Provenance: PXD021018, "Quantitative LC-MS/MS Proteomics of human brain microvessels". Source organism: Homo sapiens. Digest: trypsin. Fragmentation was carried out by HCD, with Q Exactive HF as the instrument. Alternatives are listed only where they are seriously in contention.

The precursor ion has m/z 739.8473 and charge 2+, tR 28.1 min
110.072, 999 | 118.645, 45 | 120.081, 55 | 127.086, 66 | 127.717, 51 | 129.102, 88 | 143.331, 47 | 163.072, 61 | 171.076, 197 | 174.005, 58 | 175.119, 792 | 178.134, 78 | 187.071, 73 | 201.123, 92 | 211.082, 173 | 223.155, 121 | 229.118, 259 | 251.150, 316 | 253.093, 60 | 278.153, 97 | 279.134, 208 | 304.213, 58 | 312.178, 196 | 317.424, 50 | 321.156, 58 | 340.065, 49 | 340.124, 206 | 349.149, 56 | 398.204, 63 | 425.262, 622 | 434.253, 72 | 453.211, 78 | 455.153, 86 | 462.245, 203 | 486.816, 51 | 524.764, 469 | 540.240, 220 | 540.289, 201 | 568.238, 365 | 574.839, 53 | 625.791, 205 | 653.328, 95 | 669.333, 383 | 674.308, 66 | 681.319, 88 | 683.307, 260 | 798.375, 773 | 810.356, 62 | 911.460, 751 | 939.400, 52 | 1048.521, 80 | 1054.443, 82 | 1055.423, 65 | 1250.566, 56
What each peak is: 110.072 [imm. H], 175.119 [y1], 798.375 [y6], 911.460 [y7], 425.262 [y3], 524.764 [y8^2+], 669.333 [y5], 568.238 [b5], 251.150 [internal HL], 683.307 [y11^2+], 229.118 [b2], 540.240 [a5], 340.124 [internal SDH], 625.791 [y10^2+], 540.289 [y4], 312.178 [y2], 223.155 [internal HL-28], 653.328 [a6], 201.123 [a2], 681.319 [b6], 455.153 [internal DSDH], 1054.443 [b9], 1048.521 [y8], 453.211 [internal SDHL], 674.308 [y11-18^2+], 810.356 [b7], 253.093 [internal DH], 1250.566 [y10], 939.400 [b8]
Rank 1: LDSDHLEEDIHR
P(correct): 99%
Other contenders: nothing close
Molecular formula: C61H95N19O24
Error: +0.2 ppm
Cleavages seen: 10 of 11
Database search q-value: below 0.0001
Protein match: Neurofilament medium polypeptide (NEFM, P07197)
Location: 173-184
Taxon: Homo sapiens
Cleavage: one end was not made by the enzyme